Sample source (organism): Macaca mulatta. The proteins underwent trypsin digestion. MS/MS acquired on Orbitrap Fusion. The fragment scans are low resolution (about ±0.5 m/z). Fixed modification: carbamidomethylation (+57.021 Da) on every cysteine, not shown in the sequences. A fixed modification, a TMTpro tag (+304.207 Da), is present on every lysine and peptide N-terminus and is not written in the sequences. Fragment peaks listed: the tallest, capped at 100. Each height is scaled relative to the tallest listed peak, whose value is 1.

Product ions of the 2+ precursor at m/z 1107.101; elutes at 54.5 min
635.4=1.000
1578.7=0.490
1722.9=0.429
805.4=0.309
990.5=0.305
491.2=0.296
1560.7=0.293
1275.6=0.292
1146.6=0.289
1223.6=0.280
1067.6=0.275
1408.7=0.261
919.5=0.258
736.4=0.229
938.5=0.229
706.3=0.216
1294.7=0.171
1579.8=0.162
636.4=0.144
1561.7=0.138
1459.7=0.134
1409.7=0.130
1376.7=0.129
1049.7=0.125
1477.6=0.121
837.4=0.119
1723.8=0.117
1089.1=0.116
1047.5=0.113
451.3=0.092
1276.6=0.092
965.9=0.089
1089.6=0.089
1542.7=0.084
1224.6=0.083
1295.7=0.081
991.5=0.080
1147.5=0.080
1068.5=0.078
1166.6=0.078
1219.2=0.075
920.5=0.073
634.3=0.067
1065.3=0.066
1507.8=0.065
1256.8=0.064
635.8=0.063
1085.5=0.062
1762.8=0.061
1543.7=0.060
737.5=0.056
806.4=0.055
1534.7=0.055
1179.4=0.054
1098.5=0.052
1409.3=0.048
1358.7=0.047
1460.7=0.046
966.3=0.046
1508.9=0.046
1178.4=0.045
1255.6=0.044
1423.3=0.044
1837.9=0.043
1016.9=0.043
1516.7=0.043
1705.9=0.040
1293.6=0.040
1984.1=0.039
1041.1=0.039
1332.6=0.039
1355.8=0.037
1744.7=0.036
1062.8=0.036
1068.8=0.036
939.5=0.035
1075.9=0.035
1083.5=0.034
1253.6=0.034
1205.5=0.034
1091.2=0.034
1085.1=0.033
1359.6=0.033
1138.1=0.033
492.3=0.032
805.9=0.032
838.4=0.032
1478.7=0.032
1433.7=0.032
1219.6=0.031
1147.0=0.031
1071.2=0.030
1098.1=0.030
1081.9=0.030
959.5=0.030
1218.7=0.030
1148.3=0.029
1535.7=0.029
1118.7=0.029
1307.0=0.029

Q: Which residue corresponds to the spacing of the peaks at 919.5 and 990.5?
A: The interval measures 71.0 and matches alanine (A), residue mass 71.0.

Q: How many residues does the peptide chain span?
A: Length: 17 residues.

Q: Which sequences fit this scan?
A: ADGSAVNAGVETTTPSK
Conf.: 0.99

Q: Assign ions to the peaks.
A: {"635.4": "y3", "1578.7": "b14 or y13", "1722.9": "y15", "805.4": "b6", "990.5": "b8", "491.2": "b2", "1560.7": "b14-H2O", "1275.6": "b11", "1146.6": "b10", "1223.6": "y9", "1067.6": "y7", "1408.7": "y11", "919.5": "b7", "736.4": "y4", "938.5": "y6", "706.3": "b5", "1294.7": "y10", "1459.7": "b13-H2O", "1376.7": "b12", "1477.6": "b13", "837.4": "y5", "1723.8": "y15 isotope", "1047.5": "b9", "451.3": "y1", "1276.6": "b11 isotope", "1224.6": "y9 isotope", "1295.7": "y10 isotope", "991.5": "b8 isotope", "1068.5": "y7 isotope", "1166.6": "y8", "1507.8": "y12", "1762.8": "b16", "737.5": "y4 isotope", "1358.7": "b12-H2O", "1508.9": "y12 isotope", "1837.9": "y16", "1705.9": "y15-NH3", "939.5": "y6 isotope", "492.3": "b2 isotope", "838.4": "y5 isotope", "1478.7": "b13 isotope", "1098.1": "parent-H2O^2"}